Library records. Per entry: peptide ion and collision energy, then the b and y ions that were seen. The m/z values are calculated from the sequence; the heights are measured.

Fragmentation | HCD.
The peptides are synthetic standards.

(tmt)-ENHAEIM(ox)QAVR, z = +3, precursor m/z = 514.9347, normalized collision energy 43
```
175.119 : 24% y1
274.187 : 4% y2
305.661 : 86% b3++
341.180 : 26% b4++
345.224 : 9% y3
359.213 : 27% b1
405.701 : 29% b5++
462.243 : 4% b6++
473.256 : 100% b2
535.761 : 2% b7++
610.315 : 19% b3
620.318 : 3% y5
681.352 : 4% b4
733.403 : 2% y6
810.394 : 3% b5
862.445 : 1% y7
```

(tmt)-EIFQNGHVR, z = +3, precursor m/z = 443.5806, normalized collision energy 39
```
175.119 : 27% y1
206.127 : 7% y3++
234.638 : 5% y4++
274.187 : 23% y2
359.213 : 99% b1
411.246 : 10% y3
468.268 : 23% y4
472.297 : 100% b2
582.311 : 27% y5
619.365 : 30% b3
710.369 : 7% y6
747.424 : 6% b4
857.438 : 2% y7
918.488 : 1% b6
```

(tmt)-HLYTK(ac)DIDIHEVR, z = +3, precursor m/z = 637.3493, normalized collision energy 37
```
175.119 : 35% y1
184.118 : 3% b1++
240.660 : 3% b2++
270.648 : 48% y4++
274.187 : 56% y2
322.192 : 6% b3++
327.190 : 18% y5++
367.229 : 94% b1
372.716 : 5% b4++
384.704 : 9% y6++
403.230 : 34% y3
441.246 : 8% y7++
457.768 : 7% b5++
480.313 : 100% b2
515.282 : 46% b6++
540.289 : 65% y4
583.812 : 4% y9++
629.337 : 11% b8++
643.377 : 61% b3
653.373 : 76% y5
744.424 : 32% b4
768.400 : 71% y6
881.484 : 29% y7
914.530 : 6% b5
996.511 : 42% y8
1029.557 : 27% b6
1166.616 : 8% y9
1257.668 : 14% b8
1267.664 : 8% y10
```

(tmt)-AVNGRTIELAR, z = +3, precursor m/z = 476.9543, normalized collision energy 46
```
175.119 : 100% y1
246.156 : 12% y2
301.207 : 49% b1
359.240 : 27% y3
364.224 : 13% b5++
400.276 : 37% b2
414.748 : 13% b6++
471.290 : 7% b7++
488.283 : 28% y4
514.319 : 21% b3
535.811 : 31% b8++
564.828 : 2% y10++
571.340 : 18% b4
601.367 : 20% y5
702.414 : 19% y6
1070.616 : 4% b8
```

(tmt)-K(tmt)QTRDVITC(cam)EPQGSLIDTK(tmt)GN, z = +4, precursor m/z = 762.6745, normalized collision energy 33
```
133.061 : 4% y1
190.082 : 2% y2
324.698 : 2% y4++
363.226 : 2% b5+++
382.211 : 1% y5++
438.753 : 4% y6++
520.969 : 6% b9+++
544.335 : 15% b5++
547.340 : 20% y3
563.983 : 56% b10+++
587.428 : 2% b1
593.869 : 5% b6++
596.334 : 28% b11+++
631.351 : 10% y10++
639.021 : 35% b12+++
648.388 : 33% y4
650.411 : 12% b7++
658.028 : 29% b13+++
679.878 : 10% y11++
687.038 : 23% b14+++
700.935 : 6% b8++
724.733 : 3% b15+++
762.428 : 40% b16+++
763.415 : 100% y5
780.950 : 14% b9++
800.770 : 2% b17+++
845.472 : 97% b10++
876.499 : 35% y6
893.998 : 3% b11++
953.539 : 1% b19+++
958.027 : 12% b12++
972.546 : 3% b20+++
986.538 : 7% b13++
989.583 : 8% y7
1030.054 : 18% b14++
1076.615 : 4% y8
1086.596 : 10% b15++
1133.636 : 9% y9
```

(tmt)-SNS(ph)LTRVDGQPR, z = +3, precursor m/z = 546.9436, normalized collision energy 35
```
175.119 : 56% y1
272.172 : 38% y2
317.202 : 11% b1
414.228 : 16% y7++
431.245 : 18% b2
457.252 : 100% y4
464.752 : 16% y8++
484.742 : 5% b6++
521.294 : 48% y9++
572.279 : 39% y5
591.789 : 9% b8++
671.347 : 43% y6
```

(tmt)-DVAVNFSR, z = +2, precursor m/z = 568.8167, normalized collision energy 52
```
175.119 : 61% y1
262.151 : 10% y2
345.197 : 100% b1
409.219 : 6% y3
444.266 : 62% b2
515.303 : 85% b3
523.262 : 4% y4
614.371 : 18% b4
622.331 : 1% y5
693.368 : 2% y6
728.414 : 7% b5
792.436 : 5% y7
```

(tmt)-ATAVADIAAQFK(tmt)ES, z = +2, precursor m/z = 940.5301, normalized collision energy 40
```
301.207 : 56% b1
402.255 : 60% b2
473.292 : 86% b3
572.361 : 53% b4
592.350 : 31% y3
643.398 : 19% b5
739.419 : 27% y4
758.425 : 100% b6
867.477 : 11% y5
871.509 : 24% b7
938.514 : 13% y6
942.546 : 20% b8
1009.552 : 9% y7
1013.583 : 8% b9
1141.641 : 4% b10
1237.663 : 4% y9
1308.700 : 4% y10
```

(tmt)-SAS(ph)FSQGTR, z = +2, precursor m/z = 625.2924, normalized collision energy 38
```
175.119 : 100% y1
276.167 : 8% y2
317.202 : 50% b1
333.188 : 33% y3
388.239 : 41% b2
461.247 : 23% y4
548.279 : 26% y5
695.347 : 58% y6
```